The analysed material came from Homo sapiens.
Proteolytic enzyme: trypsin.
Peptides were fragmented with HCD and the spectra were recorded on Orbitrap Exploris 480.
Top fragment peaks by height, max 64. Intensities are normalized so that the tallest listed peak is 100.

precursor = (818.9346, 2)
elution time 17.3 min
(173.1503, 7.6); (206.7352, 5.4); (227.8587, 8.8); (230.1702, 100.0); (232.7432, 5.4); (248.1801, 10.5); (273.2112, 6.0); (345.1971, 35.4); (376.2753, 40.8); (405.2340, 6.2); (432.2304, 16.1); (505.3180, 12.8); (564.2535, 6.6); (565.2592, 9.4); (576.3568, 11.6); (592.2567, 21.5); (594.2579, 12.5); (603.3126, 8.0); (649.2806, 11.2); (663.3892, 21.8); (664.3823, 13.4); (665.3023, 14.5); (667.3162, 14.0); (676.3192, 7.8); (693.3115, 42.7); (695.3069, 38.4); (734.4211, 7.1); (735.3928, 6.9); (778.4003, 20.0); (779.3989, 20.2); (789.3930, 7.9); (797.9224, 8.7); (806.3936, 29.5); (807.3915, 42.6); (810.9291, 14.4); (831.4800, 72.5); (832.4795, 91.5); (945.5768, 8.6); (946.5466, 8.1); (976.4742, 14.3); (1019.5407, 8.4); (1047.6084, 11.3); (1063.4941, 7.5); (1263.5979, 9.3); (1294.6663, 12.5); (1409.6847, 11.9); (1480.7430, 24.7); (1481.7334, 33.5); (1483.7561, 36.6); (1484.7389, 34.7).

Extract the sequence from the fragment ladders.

The precursor ion at m/z 818.9346 carries charge 2+, so its neutral mass is 1635.855 Da.

Take water plus a proton (19.018) as the start and read the y series from the C-terminus:
y1 376.2753: +357.2575 = K(+229.16)
y2 505.3180: +129.0427 = E
y3 576.3568: +71.0388 = A
y4 663.3892: +87.0324 = S
y5 734.4211: +71.0319 = A
y6 831.4800: +97.0589 = P
Step from the final y ion to the whole peptide (MH+): 805.38 = an unresolved gap

b ions read from the N-terminal end; the starting point is a proton (1.007):
b1 345.1971: +344.1898 = D with the terminal +229.16
b2 432.2304: +87.0333 = S
b3 592.2567: +160.0263 = C(+57.02)
b4 693.3115: +101.0548 = T
b5 806.3936: +113.0821 = L/I

matched_peptide = [TMT6plex]-DSC[Carbamidomethyl]TLPASAEK[TMT6plex]; calculated_mass = 1635.854 Da. The masses do not tell L from I, so that choice is not read from the ladders.

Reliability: 99%
Fragment annotation:
230.1702	whole tag
345.1971	b1
376.2753	y1
432.2304	b2
505.3180	y2
576.3568	y3
592.2567	b3
663.3892	y4
693.3115	b4
734.4211	y5
778.4003	a5
779.3989	a5+i
806.3936	b5
831.4800	y6